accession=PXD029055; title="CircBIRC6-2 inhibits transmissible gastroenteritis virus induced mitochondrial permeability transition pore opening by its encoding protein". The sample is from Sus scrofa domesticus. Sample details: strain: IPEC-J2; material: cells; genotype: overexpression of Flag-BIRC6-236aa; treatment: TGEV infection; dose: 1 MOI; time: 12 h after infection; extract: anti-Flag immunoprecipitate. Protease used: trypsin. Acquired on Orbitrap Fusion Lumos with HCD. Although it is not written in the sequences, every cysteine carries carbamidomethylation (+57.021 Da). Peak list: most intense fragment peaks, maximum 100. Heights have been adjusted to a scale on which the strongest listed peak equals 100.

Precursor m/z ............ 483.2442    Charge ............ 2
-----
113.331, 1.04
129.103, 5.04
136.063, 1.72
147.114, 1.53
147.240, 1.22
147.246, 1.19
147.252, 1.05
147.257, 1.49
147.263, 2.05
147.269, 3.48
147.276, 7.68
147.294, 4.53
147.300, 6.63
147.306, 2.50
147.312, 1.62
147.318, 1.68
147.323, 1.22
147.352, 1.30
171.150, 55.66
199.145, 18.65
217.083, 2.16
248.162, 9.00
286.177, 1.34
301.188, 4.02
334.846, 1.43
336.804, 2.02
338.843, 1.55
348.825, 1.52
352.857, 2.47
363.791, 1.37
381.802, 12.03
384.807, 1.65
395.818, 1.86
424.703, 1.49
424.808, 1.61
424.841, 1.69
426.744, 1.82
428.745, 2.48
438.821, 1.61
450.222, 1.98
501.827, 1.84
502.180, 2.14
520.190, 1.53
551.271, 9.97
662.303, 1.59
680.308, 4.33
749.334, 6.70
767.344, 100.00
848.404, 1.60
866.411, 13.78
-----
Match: VVSETSDTK (confidence 0.99)
Elemental formula: C39H68N10O18; Theoretical neutral mass: 964.4713 Da; Cleavages seen: 7 of 8; Precursor neutral mass: 964.474 Da; Residues the ladder does not order: S6-D7
Annotated peaks: 767.344 [y7]; 171.150 [a2]; 199.145 [b2]; 866.411 [y8]; 551.271 [y5]; 248.162 [y2]; 749.334 [y7-H2O]; 129.103 [y1-H2O]; 680.308 [y6]; 217.083 [internal-SE]; 450.222 [y4]; 848.404 [y8-H2O]; 662.303 [y6-H2O]; 147.114 [y1]; 424.703 [y8-H2O++]; 286.177 [b3]